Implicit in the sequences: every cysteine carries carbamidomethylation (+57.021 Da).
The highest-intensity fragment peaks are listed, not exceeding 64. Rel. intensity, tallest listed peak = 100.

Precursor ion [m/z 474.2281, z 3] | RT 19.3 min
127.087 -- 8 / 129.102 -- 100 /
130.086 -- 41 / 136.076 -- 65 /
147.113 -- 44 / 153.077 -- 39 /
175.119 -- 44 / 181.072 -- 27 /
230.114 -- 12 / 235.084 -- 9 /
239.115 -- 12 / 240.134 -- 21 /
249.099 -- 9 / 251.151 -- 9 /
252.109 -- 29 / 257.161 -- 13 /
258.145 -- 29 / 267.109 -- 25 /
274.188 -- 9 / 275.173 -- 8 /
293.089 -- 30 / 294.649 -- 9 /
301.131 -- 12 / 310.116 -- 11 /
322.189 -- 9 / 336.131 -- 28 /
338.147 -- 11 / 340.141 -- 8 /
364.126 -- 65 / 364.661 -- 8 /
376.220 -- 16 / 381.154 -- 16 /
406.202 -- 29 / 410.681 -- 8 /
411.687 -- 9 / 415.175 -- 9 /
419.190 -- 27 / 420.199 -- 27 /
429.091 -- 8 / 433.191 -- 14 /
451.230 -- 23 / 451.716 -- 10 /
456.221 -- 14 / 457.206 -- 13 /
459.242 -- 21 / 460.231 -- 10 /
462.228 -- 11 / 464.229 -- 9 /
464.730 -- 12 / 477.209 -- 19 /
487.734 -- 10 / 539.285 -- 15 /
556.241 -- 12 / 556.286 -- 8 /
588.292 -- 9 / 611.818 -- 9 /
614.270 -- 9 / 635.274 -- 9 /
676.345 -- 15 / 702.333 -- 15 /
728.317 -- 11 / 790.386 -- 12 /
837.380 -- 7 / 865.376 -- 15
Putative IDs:
  (+43.01)-HEALHNHYTQK, 0.99
Modifications: carbamylation on the N-terminus
Chemical formula: C61H89N21O19
Theoretical neutral mass: 1419.6644 Da
Precursor neutral mass: 1419.662 Da
Matched peaks:
mz,ion
129.102,y1-H2O+
136.076,Imm-Y
147.113,y1+
130.086,y1-NH3+
153.077,a1+
258.145,y2-NH3+
181.072,b1+
451.230,internal EALH
376.220,y3+
381.154,b3+
539.285,y4+
865.376,b7-NH3+
676.345,y5+
433.191,b7-NH3++
257.161,y2-H2O+
790.386,y6+
310.116,b2+
728.317,b6-NH3+
415.175,internal NHY
464.229,y7++
322.189,internal ALH
556.286,y9++
364.661,b6-NH3++
275.173,y2+

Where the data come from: This sample is of Homo sapiens origin. Conditions of this sample: clinical group: histologically normal; time: adult; material: heart; extract: basic reversed-phase peptide fractionation; method: basic reversed-phase fractionation, LTQ Orbitrap Elite; fraction: 23. The data were collected using HCD fragmentation.